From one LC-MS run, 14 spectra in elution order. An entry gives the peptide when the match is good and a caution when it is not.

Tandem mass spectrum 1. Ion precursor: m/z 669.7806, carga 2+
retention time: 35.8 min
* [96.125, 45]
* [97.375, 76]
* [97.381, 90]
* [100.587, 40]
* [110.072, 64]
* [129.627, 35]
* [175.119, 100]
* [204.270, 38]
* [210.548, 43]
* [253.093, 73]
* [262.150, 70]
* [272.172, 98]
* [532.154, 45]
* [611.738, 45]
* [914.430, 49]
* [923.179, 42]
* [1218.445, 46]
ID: DHGDVEPPDDSR
Estimated confidence: 70%
Ions assigned:
* 110.072 = H immonium
* 175.119 = y1
* 253.093 = b2
* 262.150 = y2
* 914.430 = y8

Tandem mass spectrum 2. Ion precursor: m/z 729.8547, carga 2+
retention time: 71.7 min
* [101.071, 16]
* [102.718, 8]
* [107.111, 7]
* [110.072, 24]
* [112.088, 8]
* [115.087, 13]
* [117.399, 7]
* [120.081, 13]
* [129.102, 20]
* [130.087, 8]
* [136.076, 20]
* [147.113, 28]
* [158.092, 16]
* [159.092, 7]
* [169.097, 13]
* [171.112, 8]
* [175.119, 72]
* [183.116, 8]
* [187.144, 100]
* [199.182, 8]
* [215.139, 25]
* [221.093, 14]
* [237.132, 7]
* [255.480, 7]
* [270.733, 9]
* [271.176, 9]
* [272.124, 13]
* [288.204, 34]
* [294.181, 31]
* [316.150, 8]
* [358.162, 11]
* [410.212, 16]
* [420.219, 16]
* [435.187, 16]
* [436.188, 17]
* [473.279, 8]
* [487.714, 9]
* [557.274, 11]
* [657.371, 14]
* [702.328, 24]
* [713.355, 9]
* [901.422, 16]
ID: TLEDVGTWHSTGR
Estimated confidence: 70%
Ions assigned:
* 110.072 = H immonium
* 112.088 = R-NH3 immonium
* 158.092 = y1-NH3
* 159.092 = W immonium
* 175.119 = y1
* 187.144 = a2
* 215.139 = b2
* 272.124 = DVG internal
* 358.162 = LED internal
* 420.219 = y4
* 557.274 = y5
* 901.422 = y8

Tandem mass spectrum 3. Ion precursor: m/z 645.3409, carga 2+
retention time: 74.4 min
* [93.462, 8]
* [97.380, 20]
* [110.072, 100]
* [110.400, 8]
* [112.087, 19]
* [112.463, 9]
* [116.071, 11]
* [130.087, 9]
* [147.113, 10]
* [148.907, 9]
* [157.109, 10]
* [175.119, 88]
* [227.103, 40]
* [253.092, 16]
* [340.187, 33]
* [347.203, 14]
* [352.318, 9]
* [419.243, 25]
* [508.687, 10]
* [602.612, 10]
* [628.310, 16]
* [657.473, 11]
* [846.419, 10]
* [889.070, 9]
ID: unassigned

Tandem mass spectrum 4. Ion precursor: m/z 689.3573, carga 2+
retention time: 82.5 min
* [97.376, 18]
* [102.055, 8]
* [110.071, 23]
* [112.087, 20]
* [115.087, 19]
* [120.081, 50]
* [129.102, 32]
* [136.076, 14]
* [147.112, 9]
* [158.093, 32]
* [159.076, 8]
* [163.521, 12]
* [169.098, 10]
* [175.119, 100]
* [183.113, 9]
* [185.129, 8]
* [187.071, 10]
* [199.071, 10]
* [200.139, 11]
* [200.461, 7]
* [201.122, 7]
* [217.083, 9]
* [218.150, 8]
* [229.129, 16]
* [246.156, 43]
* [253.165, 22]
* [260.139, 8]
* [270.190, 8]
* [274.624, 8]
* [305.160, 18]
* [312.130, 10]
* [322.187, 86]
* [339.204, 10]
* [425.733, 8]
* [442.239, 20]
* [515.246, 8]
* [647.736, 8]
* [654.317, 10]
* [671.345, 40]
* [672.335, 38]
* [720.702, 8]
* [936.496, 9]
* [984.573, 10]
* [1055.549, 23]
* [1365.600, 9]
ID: none found

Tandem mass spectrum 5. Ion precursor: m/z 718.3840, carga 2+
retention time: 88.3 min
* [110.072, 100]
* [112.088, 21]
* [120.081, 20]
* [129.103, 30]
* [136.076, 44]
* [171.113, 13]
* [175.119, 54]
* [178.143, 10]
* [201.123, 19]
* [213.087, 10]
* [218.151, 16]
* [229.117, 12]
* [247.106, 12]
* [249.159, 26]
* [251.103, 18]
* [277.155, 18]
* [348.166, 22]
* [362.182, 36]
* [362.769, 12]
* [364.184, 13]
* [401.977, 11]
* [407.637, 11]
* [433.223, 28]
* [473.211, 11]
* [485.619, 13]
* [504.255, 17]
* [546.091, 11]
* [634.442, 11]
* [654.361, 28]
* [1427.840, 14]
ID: no peptide assigned

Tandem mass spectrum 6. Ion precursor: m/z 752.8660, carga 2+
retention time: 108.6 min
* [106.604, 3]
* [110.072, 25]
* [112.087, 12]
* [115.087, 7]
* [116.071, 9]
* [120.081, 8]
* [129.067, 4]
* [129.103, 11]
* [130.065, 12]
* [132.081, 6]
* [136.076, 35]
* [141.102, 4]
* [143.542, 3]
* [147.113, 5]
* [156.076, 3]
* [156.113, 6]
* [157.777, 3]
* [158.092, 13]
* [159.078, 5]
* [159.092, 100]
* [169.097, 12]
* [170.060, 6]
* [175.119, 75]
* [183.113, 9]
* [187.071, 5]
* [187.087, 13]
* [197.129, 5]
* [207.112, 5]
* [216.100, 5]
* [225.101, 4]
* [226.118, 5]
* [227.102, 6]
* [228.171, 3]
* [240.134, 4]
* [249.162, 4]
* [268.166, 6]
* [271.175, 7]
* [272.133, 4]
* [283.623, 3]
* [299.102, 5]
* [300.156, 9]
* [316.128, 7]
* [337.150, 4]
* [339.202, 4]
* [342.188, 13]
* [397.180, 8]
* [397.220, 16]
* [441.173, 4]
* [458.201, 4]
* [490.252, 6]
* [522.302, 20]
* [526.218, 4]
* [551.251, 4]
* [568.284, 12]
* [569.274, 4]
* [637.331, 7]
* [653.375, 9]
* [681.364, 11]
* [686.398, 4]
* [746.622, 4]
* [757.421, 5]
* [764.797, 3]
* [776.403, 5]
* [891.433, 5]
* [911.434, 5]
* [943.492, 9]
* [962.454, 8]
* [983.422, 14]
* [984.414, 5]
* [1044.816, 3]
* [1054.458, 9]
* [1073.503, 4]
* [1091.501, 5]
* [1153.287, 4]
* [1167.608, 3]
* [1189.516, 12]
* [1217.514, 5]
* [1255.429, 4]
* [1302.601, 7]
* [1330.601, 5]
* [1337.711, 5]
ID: (-17.03)-QVWEADRDAYIR
Estimated confidence: 98%
Ions assigned:
* 112.087 = R-NH3 immonium
* 136.076 = Y immonium
* 158.092 = y1-NH3
* 159.078 = AD-CO internal
* 159.092 = W immonium
* 175.119 = y1
* 183.113 = a2
* 187.071 = AD internal
* 271.175 = y2-NH3
* 272.133 = DR internal
* 316.128 = WE internal
* 397.220 = y6^2+
* 458.201 = ADRD internal
* 490.252 = y8^2+
* 522.302 = y4
* 637.331 = y5
* 776.403 = y6-NH3
* 891.433 = y7-NH3
* 983.422 = b8
* 1054.458 = b9
* 1091.501 = y9-NH3
* 1217.514 = b10
* 1330.601 = b11

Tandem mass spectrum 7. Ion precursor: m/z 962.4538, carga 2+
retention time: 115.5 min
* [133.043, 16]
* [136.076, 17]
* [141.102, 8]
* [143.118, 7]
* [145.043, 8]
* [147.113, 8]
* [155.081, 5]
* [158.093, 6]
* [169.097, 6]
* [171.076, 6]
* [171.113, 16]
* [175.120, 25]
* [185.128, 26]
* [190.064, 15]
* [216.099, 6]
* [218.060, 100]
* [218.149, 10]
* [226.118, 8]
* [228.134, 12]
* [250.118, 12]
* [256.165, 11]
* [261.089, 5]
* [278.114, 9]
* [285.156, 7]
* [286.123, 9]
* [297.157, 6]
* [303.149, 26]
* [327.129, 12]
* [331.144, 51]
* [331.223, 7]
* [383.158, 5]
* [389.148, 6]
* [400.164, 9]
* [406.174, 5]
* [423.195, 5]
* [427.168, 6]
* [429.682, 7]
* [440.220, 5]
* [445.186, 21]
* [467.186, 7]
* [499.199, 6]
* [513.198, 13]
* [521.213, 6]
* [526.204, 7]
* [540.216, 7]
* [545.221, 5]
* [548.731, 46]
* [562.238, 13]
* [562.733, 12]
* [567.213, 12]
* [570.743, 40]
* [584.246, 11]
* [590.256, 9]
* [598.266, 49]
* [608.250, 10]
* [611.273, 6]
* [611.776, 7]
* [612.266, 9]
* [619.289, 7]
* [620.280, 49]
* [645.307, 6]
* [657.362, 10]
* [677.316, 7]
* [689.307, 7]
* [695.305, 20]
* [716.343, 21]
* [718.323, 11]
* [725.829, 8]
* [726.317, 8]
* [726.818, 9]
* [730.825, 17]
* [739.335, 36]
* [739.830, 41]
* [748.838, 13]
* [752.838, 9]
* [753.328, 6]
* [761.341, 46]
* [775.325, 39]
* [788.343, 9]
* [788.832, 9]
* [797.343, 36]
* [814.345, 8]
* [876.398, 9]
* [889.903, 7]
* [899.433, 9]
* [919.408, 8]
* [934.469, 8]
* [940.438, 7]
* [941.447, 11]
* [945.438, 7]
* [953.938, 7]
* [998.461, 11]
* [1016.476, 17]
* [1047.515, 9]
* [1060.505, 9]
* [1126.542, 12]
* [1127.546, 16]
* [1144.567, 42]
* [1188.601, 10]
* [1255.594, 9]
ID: unidentified

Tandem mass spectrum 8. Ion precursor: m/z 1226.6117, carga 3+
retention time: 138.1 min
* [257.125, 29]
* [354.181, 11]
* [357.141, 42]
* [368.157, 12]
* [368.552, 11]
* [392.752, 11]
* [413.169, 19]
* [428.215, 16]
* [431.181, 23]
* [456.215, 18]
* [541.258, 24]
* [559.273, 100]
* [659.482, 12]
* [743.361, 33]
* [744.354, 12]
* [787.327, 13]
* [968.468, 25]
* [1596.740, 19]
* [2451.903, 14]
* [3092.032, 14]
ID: none found

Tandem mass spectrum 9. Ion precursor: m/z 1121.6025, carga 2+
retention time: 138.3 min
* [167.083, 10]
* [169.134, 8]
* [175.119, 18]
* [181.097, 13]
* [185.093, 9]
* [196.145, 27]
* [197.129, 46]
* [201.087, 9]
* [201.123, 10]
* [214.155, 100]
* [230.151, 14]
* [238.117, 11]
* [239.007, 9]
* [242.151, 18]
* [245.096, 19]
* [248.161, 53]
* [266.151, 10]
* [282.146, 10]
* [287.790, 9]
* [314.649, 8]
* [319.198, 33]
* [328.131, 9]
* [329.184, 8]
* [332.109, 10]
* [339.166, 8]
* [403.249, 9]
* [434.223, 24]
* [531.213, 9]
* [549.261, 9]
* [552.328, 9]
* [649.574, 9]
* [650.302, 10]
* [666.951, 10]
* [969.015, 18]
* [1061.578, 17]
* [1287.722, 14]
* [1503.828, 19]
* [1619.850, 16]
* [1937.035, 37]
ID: QIPM(+15.99)TQGIRPLDLLTDDATK
Estimated confidence: 90%
Ions assigned:
* 214.155 = a2
* 230.151 = y2-H2O
* 242.151 = b2
* 248.161 = y2
* 319.198 = y3
* 332.109 = TDD internal
* 434.223 = y4
* 549.261 = y5
* 650.302 = y6
* 1937.035 = y18-CH4SO

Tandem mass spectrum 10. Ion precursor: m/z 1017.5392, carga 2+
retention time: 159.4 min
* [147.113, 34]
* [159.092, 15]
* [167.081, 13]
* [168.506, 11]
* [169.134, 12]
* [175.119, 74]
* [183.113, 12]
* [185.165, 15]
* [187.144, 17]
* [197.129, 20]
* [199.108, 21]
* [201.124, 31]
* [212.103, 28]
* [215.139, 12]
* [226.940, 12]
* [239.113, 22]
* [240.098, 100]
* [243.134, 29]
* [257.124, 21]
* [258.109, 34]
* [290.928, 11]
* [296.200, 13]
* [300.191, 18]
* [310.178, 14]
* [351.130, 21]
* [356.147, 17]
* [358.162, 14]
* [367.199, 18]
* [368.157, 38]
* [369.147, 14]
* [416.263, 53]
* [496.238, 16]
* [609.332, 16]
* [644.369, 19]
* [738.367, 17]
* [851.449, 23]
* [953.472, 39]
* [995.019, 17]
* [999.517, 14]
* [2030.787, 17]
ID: EQQQQELSLVLEIEGYK
Estimated confidence: 90%
Ions assigned:
* 147.113 = y1
* 240.098 = b2-H2O
* 258.109 = b2
* 300.191 = SLV internal
* 310.178 = y2
* 367.199 = y3
* 368.157 = b3-H2O
* 369.147 = b3-NH3
* 496.238 = y4
* 609.332 = y5
* 738.367 = y6
* 851.449 = y7

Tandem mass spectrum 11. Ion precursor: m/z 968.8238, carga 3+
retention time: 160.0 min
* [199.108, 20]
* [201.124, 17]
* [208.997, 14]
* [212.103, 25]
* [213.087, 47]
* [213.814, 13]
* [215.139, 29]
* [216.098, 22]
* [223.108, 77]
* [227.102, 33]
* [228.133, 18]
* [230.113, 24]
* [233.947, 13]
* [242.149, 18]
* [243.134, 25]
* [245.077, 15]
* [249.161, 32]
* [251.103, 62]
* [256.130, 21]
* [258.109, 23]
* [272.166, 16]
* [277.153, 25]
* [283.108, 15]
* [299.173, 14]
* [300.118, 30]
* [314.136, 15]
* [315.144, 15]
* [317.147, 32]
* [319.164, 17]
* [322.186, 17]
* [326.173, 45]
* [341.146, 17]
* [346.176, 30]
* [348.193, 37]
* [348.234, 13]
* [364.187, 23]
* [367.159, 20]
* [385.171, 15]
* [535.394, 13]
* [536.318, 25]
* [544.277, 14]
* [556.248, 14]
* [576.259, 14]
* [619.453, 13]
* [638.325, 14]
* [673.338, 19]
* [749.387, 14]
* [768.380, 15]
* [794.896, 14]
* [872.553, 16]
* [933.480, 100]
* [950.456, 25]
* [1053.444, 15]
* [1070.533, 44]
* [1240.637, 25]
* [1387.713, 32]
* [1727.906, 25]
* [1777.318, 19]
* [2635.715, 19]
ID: SYIETLPGTESPEIFGLHPNADITFR
Estimated confidence: 90%
Ions assigned:
* 223.108 = a2
* 251.103 = b2
* 256.130 = PGT internal
* 314.136 = ESP internal
* 322.186 = y2
* 326.173 = y5^2+
* 346.176 = b3-H2O
* 364.187 = b3
* 385.171 = PGTE internal
* 536.318 = y4
* 544.277 = PEIFG internal
* 576.259 = b5-H2O
* 933.480 = y8
* 1070.533 = y9
* 1240.637 = y11
* 1387.713 = y12

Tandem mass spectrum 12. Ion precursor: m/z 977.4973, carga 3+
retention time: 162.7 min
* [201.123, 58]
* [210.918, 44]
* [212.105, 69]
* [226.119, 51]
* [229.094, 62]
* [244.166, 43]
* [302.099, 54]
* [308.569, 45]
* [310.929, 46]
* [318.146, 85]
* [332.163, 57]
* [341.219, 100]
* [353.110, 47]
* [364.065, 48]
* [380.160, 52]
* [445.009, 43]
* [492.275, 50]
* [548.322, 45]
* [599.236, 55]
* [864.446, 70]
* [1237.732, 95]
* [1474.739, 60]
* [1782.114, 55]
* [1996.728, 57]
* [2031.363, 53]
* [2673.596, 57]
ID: unassigned

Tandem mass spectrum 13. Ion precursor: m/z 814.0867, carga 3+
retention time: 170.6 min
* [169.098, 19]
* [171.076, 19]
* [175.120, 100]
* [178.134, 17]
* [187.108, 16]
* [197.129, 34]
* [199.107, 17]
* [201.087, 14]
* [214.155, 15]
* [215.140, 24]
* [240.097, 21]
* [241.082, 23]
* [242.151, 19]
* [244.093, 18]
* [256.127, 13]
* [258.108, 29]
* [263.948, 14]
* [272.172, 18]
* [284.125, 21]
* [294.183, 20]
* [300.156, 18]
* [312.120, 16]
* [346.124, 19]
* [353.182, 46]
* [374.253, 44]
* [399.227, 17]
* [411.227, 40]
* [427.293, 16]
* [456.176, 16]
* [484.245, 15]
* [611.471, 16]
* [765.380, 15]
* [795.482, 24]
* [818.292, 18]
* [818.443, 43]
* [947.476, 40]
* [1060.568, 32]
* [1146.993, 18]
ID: none found

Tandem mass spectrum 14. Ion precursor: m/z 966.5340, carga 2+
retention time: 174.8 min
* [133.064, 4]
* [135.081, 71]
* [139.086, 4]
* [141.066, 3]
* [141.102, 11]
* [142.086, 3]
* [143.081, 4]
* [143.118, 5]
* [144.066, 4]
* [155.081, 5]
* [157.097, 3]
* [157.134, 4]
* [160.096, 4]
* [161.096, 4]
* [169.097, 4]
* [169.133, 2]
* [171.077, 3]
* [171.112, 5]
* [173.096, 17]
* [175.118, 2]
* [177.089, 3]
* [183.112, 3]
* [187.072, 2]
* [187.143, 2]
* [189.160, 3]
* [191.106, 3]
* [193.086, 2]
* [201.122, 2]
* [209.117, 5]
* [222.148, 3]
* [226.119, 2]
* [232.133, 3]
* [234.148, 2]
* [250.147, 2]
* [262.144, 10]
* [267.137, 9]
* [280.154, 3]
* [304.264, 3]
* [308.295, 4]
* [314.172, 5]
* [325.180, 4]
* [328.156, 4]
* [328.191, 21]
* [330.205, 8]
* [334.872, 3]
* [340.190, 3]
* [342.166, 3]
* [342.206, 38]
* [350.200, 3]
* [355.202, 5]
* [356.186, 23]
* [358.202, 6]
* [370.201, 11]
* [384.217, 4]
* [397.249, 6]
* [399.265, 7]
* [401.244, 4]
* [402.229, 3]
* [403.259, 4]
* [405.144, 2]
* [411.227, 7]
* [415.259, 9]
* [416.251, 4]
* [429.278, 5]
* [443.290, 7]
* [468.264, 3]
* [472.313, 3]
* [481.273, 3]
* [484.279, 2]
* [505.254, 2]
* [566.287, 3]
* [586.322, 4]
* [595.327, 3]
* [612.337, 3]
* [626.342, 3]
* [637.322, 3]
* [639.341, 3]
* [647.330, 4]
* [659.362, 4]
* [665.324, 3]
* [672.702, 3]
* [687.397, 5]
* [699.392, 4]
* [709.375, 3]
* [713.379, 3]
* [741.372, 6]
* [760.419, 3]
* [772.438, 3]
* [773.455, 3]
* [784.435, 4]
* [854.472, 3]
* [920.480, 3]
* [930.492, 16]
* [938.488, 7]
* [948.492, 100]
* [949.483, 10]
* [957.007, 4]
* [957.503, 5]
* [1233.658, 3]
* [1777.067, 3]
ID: no confident match

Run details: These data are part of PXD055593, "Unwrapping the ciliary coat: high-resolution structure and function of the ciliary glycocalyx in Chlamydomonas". Sample organism: Chlamydomonas reinhardtii. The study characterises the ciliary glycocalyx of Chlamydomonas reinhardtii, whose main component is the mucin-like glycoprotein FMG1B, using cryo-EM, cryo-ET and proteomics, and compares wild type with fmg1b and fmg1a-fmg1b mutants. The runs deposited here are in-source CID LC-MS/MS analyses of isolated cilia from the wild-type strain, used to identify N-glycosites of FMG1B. Digestion enzyme: trypsin. Instrument: Q Exactive HF, HCD.